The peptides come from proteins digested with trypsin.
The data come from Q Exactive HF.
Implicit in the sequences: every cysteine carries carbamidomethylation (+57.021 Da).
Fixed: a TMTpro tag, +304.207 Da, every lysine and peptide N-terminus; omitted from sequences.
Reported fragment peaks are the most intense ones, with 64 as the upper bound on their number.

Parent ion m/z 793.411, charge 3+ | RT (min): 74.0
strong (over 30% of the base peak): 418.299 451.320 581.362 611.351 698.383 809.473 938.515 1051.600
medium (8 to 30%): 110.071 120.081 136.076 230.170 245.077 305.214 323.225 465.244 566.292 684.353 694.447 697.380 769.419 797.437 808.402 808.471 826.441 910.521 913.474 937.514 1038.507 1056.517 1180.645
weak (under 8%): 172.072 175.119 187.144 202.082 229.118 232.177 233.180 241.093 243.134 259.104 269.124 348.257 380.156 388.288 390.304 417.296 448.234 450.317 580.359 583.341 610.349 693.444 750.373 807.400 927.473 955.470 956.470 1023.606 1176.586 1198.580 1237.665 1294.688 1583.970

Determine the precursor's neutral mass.
Neutral mass: 2377.211 Da; formula: (m/z − 1.00728) × 3.

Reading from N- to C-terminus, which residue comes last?
Lysine (K).

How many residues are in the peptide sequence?
Residues: 17.

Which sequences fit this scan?
LYLDELEGGGNSGASCK (prob. 99%)

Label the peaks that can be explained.
- 451.320: y1 +K
- 611.351: y2 +C
- 698.383: y3 +S
- 769.419: y4 +A
- 826.441: y5 +G
- 913.474: y6 +S
- 1198.580: y10
- 418.299: b1 +L
- 581.362: b2 +Y
- 694.447: b3 +L
- 809.473: b4 +D
- 938.515: b5 +E
- 1051.600: b6 +L
- 1180.645: b7 +E
- 1237.665: b8 +G
- 1294.688: b9 +G
- 448.234: y6-H2O^2+
- 390.304: a1
- 910.521: a5
- 1023.606: a6
- 172.072: int GN
- 202.082: int NS
- 229.118: int LD
- 241.093: int GNS-H2O
- 243.134: int EL
- 245.077: int DE
- 259.104: int GNS
- 136.076: immonium Y
- 305.214: tag ion

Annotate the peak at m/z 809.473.
Ion b4 is the peak at m/z 809.473: the first 4 residues (LYLD), charge 1+.